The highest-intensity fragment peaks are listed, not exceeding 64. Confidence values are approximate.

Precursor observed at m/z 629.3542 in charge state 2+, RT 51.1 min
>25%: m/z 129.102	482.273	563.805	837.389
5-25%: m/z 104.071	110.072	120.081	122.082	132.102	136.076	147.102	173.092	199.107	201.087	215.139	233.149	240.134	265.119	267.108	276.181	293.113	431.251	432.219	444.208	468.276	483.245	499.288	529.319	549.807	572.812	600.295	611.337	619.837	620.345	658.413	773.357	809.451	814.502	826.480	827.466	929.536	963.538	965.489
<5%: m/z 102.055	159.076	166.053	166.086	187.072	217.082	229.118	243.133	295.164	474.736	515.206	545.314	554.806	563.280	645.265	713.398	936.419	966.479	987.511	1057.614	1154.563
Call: AEKDGVKVPTTL
Estimated probability: 99%
Other contenders: none
Modified residues: none
Calculated mass: 1256.6976 Da
Error: -3.0 ppm
Backbone bonds with an ion: 7 of 11
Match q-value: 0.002
From protein: Ubiquitin-conjugating enzyme E2 R2 (UBE2R2, Q712K3)
Precursor neutral mass: 1256.694 Da
Order taken from the database: A1-E2, G5-V6, K7-V8, P9-T10
Peak annotations:
y1 +L 132.10
y2 +T 233.15
y4 +PT 431.25
y6 +KV 658.41
y8 +GV 814.50
y9 +D 929.54
y10 +K 1057.61
y10++ 529.32
b2 +AE 201.09
b4 +KD 444.21
b6 +GV 600.30
b8 +KV 827.47
b11++ +PTT 563.81
y2-H2O 215.14
b8-H2O 809.45
b11-H2O++ 554.81
a2 173.09
parent-H2O++ 620.35
Imm-E 102.06

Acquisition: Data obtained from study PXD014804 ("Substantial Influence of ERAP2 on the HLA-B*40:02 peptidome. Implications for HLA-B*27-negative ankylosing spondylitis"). The biological material was derived from Homo sapiens. Recorded for this sample: strain: HMy2.C1R transfected with HLA-B*40:02; material: B lymphoblastoid cells; extract: HLA class I-bound peptides (W6/32 immunoaffinity, acid elution). Digestion protocol: none (no protease). The measurements used Q Exactive as the mass spectrometer and HCD for fragmentation.